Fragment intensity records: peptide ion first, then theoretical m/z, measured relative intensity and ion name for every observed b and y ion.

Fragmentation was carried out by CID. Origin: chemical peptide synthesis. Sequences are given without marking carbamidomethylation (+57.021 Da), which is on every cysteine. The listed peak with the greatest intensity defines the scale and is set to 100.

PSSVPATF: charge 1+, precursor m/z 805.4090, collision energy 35
x: 267.134 | I: 10.00 | ann: y2
x: 371.193 | I: 8.00 | ann: b4
x: 435.224 | I: 100.00 | ann: y4
x: 468.245 | I: 2.00 | ann: b5
x: 534.292 | I: 4.00 | ann: y5
x: 539.282 | I: 4.00 | ann: b6
x: 621.324 | I: 2.00 | ann: y6
x: 640.330 | I: 17.00 | ann: b7

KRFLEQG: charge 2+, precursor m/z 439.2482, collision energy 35
x: 204.098 | I: 27.91 | ann: y2
x: 285.203 | I: 13.95 | ann: b2
x: 333.140 | I: 6.98 | ann: y3
x: 337.703 | I: 18.60 | ann: b5^2
x: 401.732 | I: 93.02 | ann: b6^2
x: 432.272 | I: 13.95 | ann: b3
x: 545.356 | I: 37.21 | ann: b4
x: 593.293 | I: 13.95 | ann: y5
x: 674.398 | I: 100.00 | ann: b5
x: 749.394 | I: 16.28 | ann: y6

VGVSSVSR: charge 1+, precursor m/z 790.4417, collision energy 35
x: 256.166 | I: 52.25 | ann: b3
x: 262.151 | I: 20.90 | ann: y2
x: 343.198 | I: 46.26 | ann: b4
x: 361.219 | I: 46.26 | ann: y3
x: 430.230 | I: 100.00 | ann: b5
x: 448.251 | I: 76.12 | ann: y4
x: 529.298 | I: 46.26 | ann: b6
x: 535.283 | I: 37.30 | ann: y5
x: 616.330 | I: 22.39 | ann: b7
x: 634.352 | I: 53.71 | ann: y6
x: 691.373 | I: 14.93 | ann: y7